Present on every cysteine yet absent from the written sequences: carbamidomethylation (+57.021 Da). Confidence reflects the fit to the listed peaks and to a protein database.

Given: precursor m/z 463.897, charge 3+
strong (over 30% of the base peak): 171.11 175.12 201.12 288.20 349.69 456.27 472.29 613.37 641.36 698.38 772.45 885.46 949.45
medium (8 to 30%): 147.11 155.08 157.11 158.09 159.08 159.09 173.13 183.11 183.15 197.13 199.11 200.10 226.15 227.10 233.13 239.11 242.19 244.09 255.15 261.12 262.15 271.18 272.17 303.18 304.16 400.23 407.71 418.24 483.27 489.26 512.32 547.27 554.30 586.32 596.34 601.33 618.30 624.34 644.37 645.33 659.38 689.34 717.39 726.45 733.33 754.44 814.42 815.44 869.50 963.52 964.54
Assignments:
- y1 +R, 175.12
- y2 +Q, 303.18
- y3 +W, 489.26
- y4 +E, 618.30
- y5 +D, 733.33
- b6, 586.32
- y1-H2O, 157.11
- y1-NH3, 158.09
- b4-NH3^2, 199.11
- immonium W, 159.09
Putative peptide: KGLDATADEWQR (secure)
Formula: C59H92N18O21; Theoretical neutral mass: 1388.6684 Da; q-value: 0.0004; Source protein: Short-chain dehydrogenase/reductase (Rmet_3982, Q1LG76); Residues: 99-110; Observed mass: 1388.669 Da; Residues whose order the peaks leave open: K1-T6
Probable co-eluting peptide: RLLEELR, 2+, precursor 464.78. Ions: y2 288.20, b4 512.32, b5 641.36, y5 659.38, b6 754.44, y6 772.45

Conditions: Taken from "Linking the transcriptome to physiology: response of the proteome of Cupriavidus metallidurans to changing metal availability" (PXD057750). Origin (species): Cupriavidus metallidurans CH34. The sample: medium: Tris-buffered mineral salt medium with sodium gluconate. Enzyme used for proteolysis: trypsin. Mass spectrometer Orbitrap Exploris 480, fragmentation HCD.